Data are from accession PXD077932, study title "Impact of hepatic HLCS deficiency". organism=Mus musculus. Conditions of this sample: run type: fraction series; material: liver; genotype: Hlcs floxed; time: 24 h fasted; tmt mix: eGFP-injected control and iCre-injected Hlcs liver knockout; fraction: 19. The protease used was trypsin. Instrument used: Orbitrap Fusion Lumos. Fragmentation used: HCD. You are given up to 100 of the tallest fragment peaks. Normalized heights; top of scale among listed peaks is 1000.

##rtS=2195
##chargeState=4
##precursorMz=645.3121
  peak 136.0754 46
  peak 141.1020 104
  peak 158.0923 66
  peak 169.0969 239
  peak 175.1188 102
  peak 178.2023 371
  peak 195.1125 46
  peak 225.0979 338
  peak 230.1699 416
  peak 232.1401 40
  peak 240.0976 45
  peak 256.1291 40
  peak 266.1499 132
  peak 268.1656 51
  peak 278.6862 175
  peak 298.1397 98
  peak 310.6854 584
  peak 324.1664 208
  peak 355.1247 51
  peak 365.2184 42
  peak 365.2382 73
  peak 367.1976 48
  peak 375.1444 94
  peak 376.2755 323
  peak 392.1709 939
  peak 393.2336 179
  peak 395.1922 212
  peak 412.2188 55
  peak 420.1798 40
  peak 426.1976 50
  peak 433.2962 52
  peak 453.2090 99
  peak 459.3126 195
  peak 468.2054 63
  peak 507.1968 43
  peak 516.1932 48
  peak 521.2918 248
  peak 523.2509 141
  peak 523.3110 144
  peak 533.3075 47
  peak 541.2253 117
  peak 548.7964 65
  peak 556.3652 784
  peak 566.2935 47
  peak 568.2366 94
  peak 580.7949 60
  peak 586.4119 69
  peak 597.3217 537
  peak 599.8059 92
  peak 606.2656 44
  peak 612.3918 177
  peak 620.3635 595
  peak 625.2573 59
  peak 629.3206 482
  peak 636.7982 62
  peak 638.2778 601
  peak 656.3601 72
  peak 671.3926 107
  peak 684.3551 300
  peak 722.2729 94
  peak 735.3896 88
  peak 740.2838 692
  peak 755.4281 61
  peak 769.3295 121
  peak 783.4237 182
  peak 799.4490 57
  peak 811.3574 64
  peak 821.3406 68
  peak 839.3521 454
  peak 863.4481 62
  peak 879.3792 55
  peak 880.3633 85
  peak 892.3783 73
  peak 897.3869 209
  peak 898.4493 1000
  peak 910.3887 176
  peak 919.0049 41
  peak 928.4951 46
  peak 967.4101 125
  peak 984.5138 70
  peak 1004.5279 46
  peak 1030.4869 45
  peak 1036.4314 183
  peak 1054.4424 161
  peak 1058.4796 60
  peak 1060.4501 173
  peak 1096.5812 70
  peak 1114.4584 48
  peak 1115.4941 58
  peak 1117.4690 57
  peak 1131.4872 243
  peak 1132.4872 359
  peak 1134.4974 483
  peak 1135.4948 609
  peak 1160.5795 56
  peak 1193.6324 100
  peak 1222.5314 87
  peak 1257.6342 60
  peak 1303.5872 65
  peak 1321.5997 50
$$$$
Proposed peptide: SHVEDGDVAGSPAVPPAEQDPM(+15.99)K(+229.16) [0.99]
Intensity explained: 55%
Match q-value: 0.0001
Protein: Ribosome-binding protein 1 (Rrbp1, Q99PL5)
Organism: Mus musculus
Precursor neutral mass: 2577.219 Da
Order not shown by the fragments: S1-H2, P12-A13, P16-E18
Labelled peaks: b2 (225.10), intact tag (230.17), internal SPA (256.13), internal PPA (266.15), internal PAV (268.17), y3-CH4SO(2+) (278.69), internal PAE (298.14), y3(2+) (310.69), b3 (324.17), internal PAVP (365.22), y1 (376.28), internal PPAE (395.19), b8(2+) (420.18), internal PAEQ (426.20), b4 (453.21), y2-CH4SO (459.31), internal PPAEQ (523.25), y2 (523.31), internal PAVPPA (533.31), internal PAEQD (541.23), y8-CH4SO(2+) (548.80), y3-CH4SO (556.37), b5 (568.24), y8(2+) (580.79), y9-CH4SO(2+) (597.32), y3 (620.36), b6 (625.26), y9(2+) (629.32), internal PPAEQD (638.28), y4-CH4SO (671.39), b7-H2O (722.27), y4 (735.39), b7 (740.28), y5-CH4SO (799.45), a8 (811.36), b8-H2O (821.34), b8 (839.35), y5 (863.45), b9-H2O (892.38), b9 (910.39), y6-CH4SO (928.50), b10 (967.41), b11-H2O (1036.43), b11 (1054.44), y8-CH4SO (1096.58), y8 (1160.58), y9-CH4SO (1193.63), b13 (1222.53), y9 (1257.63), b14-H2O (1303.59), b14 (1321.60)